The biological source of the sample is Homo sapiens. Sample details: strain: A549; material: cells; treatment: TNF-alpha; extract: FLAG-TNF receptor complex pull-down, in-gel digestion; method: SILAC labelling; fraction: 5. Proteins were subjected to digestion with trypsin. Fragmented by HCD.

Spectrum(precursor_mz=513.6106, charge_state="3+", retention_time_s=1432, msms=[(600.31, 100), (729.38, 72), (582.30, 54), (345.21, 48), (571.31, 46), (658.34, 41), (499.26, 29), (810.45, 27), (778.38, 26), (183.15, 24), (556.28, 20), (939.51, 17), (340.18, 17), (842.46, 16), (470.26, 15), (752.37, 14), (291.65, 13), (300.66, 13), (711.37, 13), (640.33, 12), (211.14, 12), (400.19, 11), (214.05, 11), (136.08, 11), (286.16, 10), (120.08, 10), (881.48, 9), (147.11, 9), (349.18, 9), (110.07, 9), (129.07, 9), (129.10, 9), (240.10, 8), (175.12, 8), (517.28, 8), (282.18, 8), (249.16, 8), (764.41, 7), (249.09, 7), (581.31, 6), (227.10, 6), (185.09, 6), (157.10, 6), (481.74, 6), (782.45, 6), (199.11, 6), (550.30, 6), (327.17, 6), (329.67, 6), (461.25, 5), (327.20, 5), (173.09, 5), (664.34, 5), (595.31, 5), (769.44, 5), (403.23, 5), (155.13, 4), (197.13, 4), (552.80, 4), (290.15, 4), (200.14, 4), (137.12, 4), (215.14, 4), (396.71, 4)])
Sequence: [+42.0106]-RNSVTPLASPEPTK
Assignment confidence: 0.99
Share of listed intensity explained: 75% | Cleavages seen: 9 of 13 | Protein: 6-phosphofructo-2-kinase/fructose-2,6-bisphosphatase 3 (PFKFB3, Q16875) | Position in protein: 459-472 | Residues whose order the peaks leave open: R1-S3, P10-E11, P12-T13
Assigned peaks:
| m/z | ion |
|---|---|
| 129.10 | y1-H2O |
| 147.11 | y1 |
| 157.10 | int SP-CO |
| 183.15 | int PL-CO |
| 185.09 | int SP |
| 199.11 | int TP |
| 211.14 | int PL |
| 227.10 | int PE |
| 282.18 | int PLA |
| 286.16 | y5(2+) |
| 291.65 | b5-H2O(2+) |
| 300.66 | b5(2+) |
| 327.20 | y3-H2O |
| 329.67 | y6(2+) |
| 340.18 | b6-H2O(2+) |
| 345.21 | y3 |
| 349.18 | b6(2+) |
| 400.19 | b3 |
| 461.25 | y9-H2O(2+) |
| 470.26 | y9(2+) |
| 499.26 | b4 |
| 571.31 | y5 |
| 582.30 | b5-H2O |
| 595.31 | int PLASPE |
| 600.31 | b5 |
| 640.33 | y6-H2O |
| 658.34 | y6 |
| 711.37 | y7-H2O |
| 729.38 | y7 |
| 782.45 | a7 |
| 810.45 | b7 |
| 842.46 | y8 |
| 881.48 | b8 |
| 939.51 | y9 |